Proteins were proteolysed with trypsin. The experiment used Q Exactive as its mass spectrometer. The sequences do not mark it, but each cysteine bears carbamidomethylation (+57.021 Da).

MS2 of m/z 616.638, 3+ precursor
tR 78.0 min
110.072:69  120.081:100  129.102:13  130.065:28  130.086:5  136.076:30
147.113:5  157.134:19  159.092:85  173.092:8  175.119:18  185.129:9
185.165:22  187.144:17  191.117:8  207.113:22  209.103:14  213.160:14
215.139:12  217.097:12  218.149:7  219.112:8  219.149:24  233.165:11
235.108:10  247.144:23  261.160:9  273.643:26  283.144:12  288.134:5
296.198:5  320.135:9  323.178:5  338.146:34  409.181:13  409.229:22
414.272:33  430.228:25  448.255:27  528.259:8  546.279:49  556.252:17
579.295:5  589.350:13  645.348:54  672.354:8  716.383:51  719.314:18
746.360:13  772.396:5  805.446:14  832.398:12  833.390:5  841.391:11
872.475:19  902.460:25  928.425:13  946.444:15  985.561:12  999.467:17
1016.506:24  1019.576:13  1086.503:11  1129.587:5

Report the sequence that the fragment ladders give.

With a charge of 3+, the precursor at m/z 616.638 amounts to 1846.892 Da as a neutral molecule.

y fragments, read from the C-terminus, starting with one water and one proton (19.018):
y1 175.119: +156.101 = R
y 546.279: +371.160 = residues not identified by this step
y 645.348: +99.069 = V
y 716.383: +71.035 = A
y 902.460: +186.077 = W
y 1016.506: +114.046 = N
y 1129.587: +113.081 = L/I
What is left from the last y ion to MH+: 718.31 = residues not identified by this step

From a start of one proton (1.007), the b ions read from the N-terminal end:
b 338.146: +337.139 = residues not identified by this step
b 409.181: +71.035 = A
b 556.252: +147.071 = F
b 719.314: +163.062 = Y
b 832.398: +113.084 = L/I
b 946.444: +114.046 = N

Putting the steps together: {337.139}AFYLNWAV{371.160}R. This is not a full sequence. L stands for leucine or isoleucine, which have the same mass.

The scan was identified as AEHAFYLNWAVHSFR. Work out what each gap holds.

Gap 337.139 -> AEH (337.139)
Gap 371.160 -> HSF (371.159)
Calculated mass 1846.890 Da; observed 1846.892 Da.

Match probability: 0.99
Ion assignments: [(120.081, "Imm-F"), (159.092, "Imm-W"), (110.072, "Imm-H"), (645.348, "y5"), (716.383, "y6"), (546.279, "y4"), (338.146, "b3"), (136.076, "Imm-Y"), (273.643, "y4(2+)"), (902.460, "y7"), (1016.506, "y8"), (207.113, "internal-SF-CO"), (175.119, "y1"), (719.314, "b6"), (556.252, "b5"), (946.444, "b8"), (209.103, "internal-HA"), (409.181, "b4"), (928.425, "b8-H2O"), (217.097, "internal-SF-H2O"), (832.398, "b7"), (235.108, "internal-SF"), (320.135, "b3-H2O"), (173.092, "a2"), (528.259, "a5"), (219.112, "internal-AF"), (191.117, "internal-AF-CO"), (323.178, "y5(2+)"), (1129.587, "y9")]
Looks chimeric with: VFITVELPDAK [z=2] - y1 147.113, y2 218.149, b2 247.144, y4 430.228, y6 672.354, y8 872.475, y9 985.561